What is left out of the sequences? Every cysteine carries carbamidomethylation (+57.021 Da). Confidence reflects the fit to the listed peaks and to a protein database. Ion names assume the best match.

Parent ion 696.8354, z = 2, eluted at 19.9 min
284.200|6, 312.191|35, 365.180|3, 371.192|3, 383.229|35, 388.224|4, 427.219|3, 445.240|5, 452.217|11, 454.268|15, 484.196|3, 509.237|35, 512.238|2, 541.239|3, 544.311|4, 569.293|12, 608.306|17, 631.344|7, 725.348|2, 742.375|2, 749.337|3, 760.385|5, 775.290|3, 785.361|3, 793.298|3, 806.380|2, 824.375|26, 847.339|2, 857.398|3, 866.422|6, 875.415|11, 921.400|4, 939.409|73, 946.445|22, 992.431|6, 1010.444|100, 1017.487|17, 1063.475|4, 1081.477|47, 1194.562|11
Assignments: 365.180 y3+ | 452.217 y4+ | 509.237 y5+ | 608.306 y6+ | 824.375 y8+ | 939.409 y9+ | 1010.444 y10+ | 1081.477 y11+ | 541.239 y11++ | 1194.562 y12+ | 312.191 b3+ | 383.229 b4+ | 454.268 b5+ | 569.293 b6+ | 785.361 b8+ | 445.240 y5-CH4SO+ | 544.311 y6-CH4SO+ | 631.344 y7-CH4SO+ | 760.385 y8-CH4SO+ | 806.380 y8-H2O+ | 921.400 y9-H2O+ | 946.445 y10-CH4SO+ | 992.431 y10-H2O+ | 1017.487 y11-CH4SO+ | 1063.475 y11-H2O+ | 866.422 b9-H2O+ | 284.200 a3+ | 371.192 int LAAD
Call: (fo)-GILAADESVGSM(ox)AK
Probability: 0.90
Modifications: formylation on the N-terminus and oxidation on M12
Theoretical neutral mass: 1391.6602 Da
Error: -2.9 ppm
Explained intensity: 93%
Bond coverage: 9 of 13
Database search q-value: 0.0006
Precursor neutral mass: 1391.656 Da
Residues the ladder does not order: G1-I2, E7-S8, M12-K14

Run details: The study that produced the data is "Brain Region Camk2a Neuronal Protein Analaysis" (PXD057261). The sample derives from Mus musculus. Sample details: extract: BONCAT-labelled protein enrichment (DBCO beads). For digestion, trypsin was used. Note that the instrument was timsTOF Pro.